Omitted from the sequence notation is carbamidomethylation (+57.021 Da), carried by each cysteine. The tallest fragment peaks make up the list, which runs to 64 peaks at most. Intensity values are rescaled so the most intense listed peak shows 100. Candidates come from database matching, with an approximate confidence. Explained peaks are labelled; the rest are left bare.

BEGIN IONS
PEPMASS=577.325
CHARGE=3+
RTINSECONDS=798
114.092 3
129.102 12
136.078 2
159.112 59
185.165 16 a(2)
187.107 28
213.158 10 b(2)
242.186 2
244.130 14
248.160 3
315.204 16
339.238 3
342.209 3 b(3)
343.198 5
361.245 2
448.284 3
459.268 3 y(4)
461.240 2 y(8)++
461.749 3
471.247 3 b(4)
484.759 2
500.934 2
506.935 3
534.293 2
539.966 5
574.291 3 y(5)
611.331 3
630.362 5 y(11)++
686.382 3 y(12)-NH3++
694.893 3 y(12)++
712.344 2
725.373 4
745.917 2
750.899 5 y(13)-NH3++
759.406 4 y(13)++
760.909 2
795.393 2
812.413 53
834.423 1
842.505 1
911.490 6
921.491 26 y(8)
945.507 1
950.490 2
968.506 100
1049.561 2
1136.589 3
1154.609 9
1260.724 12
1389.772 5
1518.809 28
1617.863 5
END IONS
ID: LVEEPLKPLHDGQVR
ID confidence: 0.90
Formula: C77H128N22O23; Matched intensity: 18%; Cleavages seen: 6 of 14; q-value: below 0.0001; Order taken from the database: L1-V2, P5-K7, P8-H10, G12-R15
Another precursor seems to contribute: SVGVSNYSITK/2 at m/z 577.81, with 187.107 = b(2), 244.130 = b(3), 248.160 = y(2), 343.198 = b(4), 361.245 = y(3), 812.413 = y(7), 968.506 = y(9)

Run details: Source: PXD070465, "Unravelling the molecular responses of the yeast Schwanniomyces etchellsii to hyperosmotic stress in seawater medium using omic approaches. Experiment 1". The sample: organism: Schwanniomyces etchellsii; strain: CECT 11406; material: yeast cells. The digestion used trypsin. MS instrument: TripleTOF 6600+.